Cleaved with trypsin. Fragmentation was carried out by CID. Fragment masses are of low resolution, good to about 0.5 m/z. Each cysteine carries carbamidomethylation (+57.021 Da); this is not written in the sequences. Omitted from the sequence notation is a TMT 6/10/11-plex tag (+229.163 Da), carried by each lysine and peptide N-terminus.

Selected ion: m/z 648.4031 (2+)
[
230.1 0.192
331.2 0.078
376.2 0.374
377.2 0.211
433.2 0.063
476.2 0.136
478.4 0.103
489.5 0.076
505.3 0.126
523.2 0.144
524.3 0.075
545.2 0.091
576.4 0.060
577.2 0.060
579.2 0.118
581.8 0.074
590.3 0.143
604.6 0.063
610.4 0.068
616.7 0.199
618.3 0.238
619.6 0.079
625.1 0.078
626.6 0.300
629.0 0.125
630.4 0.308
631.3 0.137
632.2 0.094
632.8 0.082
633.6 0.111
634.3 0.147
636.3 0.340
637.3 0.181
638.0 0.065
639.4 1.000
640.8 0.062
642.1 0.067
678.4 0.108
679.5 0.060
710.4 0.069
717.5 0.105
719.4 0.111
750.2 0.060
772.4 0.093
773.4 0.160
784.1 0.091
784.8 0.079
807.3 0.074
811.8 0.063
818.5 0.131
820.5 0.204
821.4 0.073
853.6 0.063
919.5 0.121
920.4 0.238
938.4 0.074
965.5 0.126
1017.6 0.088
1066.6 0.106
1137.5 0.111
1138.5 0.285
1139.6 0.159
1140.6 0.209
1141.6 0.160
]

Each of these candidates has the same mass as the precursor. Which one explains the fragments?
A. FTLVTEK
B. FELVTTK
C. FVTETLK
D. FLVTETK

Choice C (FVTETLK). Compare the matched b and y ions: 7 for A, 5 for B, 11 for C and 4 for D.

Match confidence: 90%
Assignments:
376.2,y1
377.2,b1
476.2,b2
577.2,b3
590.3,y3
639.4,precursor-H2O++
719.4,y4
807.3,b5
820.5,y5
821.4,y5 isotope
919.5,y6
920.4,b6